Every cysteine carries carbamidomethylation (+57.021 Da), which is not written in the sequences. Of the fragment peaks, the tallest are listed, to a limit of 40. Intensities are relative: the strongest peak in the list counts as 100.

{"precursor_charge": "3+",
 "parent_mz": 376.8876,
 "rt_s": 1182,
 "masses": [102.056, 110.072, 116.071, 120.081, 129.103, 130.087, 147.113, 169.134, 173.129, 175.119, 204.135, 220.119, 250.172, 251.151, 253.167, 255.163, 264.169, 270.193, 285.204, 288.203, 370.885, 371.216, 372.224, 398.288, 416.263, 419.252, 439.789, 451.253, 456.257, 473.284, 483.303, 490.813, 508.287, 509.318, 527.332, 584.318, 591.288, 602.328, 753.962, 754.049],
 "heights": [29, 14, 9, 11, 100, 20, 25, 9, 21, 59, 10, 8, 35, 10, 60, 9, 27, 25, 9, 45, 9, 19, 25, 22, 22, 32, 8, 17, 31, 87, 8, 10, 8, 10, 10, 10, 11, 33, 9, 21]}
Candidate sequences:
* LRKEEGQIR (prob. 0.99)
Molecular formula: C47H85N17O15
Monoisotopic mass: 1127.6411 Da
Precursor mass error: -0.1 ppm
Matched intensity: 56%
Species: Homo sapiens
Measured neutral mass: 1127.641 Da
Peak annotations:
473.284  y4
253.167  b2-17
175.119  y1
288.203  y2
602.328  y5
456.257  y4-17
102.056  immonium E
264.169  b4^2
270.193  b2
416.263  y3
398.288  b3
371.216  prec-17^3
584.318  y5-18
527.332  b4
509.318  b4-18
285.204  RK internal
370.885  prec-18^3
255.163  b4-18^2
508.287  y8^2

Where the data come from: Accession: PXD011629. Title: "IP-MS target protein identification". Conditions of this sample: material: SDS-PAGE gel band of immunoprecipitate; treatment: immunoprecipitation with monoclonal antibody; extract: antibody pull-down, in-gel digest. Digestion was done with trypsin. How were the ions fragmented? By HCD.